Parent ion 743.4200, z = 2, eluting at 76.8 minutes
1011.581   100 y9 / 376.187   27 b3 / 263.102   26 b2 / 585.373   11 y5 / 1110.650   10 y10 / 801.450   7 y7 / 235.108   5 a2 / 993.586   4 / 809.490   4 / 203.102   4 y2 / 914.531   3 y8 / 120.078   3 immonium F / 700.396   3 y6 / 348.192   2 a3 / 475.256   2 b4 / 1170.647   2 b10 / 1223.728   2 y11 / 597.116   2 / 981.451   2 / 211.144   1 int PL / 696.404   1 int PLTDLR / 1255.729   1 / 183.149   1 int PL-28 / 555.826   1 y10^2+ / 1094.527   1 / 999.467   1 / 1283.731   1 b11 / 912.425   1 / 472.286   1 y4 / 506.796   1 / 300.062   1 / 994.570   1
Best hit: DFIVPLTDLRIPS
ID confidence: 99%
Mass error: +1.1 ppm; Backbone bonds with an ion: 10 of 12; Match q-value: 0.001; From protein: Apolipoprotein B-100 (APOB, P04114); Residues: 2616-2628; Species: Homo sapiens; Neutral mass: 1484.825 Da; Residues the ladder does not order: D1-F2, P12-S13

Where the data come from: Taxon: Homo sapiens. Experimental condition: strain: C1R.B*07:02; material: B-lymphoblastoid cells; genotype: transfected with HLA-B*07:02; treatment: uninfected; extract: HLA class I peptides immunopurified with W6/32 antibody; fraction: pool 6. Prep note: protease digestion skipped. Which instrument? Q Exactive.